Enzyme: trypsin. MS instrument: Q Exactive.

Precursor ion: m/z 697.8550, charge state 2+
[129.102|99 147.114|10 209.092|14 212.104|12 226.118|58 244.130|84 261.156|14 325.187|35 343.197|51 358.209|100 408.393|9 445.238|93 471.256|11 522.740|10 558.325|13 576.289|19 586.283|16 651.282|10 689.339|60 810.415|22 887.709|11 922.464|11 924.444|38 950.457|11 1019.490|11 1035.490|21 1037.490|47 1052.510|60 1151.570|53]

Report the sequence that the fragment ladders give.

The precursor, m/z 697.8550 with charge state 2+, has neutral mass 1393.695 Da.

With water plus a proton (19.018) as the starting point, the y ladder from the C-terminus reads:
y1 147.114: +128.096 = K
y2 261.156: +114.042 = N
y3 358.209: +97.053 = P
y4 445.238: +87.029 = S
y5 558.325: +113.087 = L/I
y? 924.444: +366.119 = an unread stretch
y? 1052.510: +128.066 = Q
y? 1151.570: +99.060 = V
Mass difference, last y ion to MH+: 243.13 = a gap that could be D + K, or R + S

Stepping through the b ions from the N-terminus, beginning from a proton (1.007):
b2 244.130: +243.123 = a gap that could be D + K, or R + S
b3 343.197: +99.067 = V
b4 471.256: +128.059 = Q
b5 586.283: +115.027 = D
b? 950.457: +364.174 = an unread stretch
b? 1037.490: +87.033 = S
How far from the last b ion to MH+ minus water? 339.20 = an unread stretch

Joining the ladders at b 586.283 and y 558.325: 251.10 = a gap that could be H + N

Putting the steps together: [243.123 Da]VQD[251.10 Da]LSPNK. This is not a full sequence. Mass does not tell L from I, so L stands for either.

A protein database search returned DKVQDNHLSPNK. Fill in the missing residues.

243.123 = DK (calculated 243.122)
251.10 = NH (calculated 251.102)
Peptide mass: 1393.695 Da (calculated).

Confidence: 0.99
Annotation: {"y3": 358.209, "y1-H2O": 129.102, "y4": 445.238, "b2": 244.130, "precursor-NH3²⁺": 689.339, "y9": 1052.510, "b2-H2O": 226.118, "y10": 1151.570, "b3": 343.197, "b9": 1037.490, "y8": 924.444, "b3-H2O": 325.187, "y9-NH3": 1035.490, "y10²⁺": 576.289, "b5": 586.283, "y2": 261.156, "y5": 558.325, "internal-PN": 212.104, "b4": 471.256, "b8": 950.457, "b9-H2O": 1019.490, "y1": 147.114}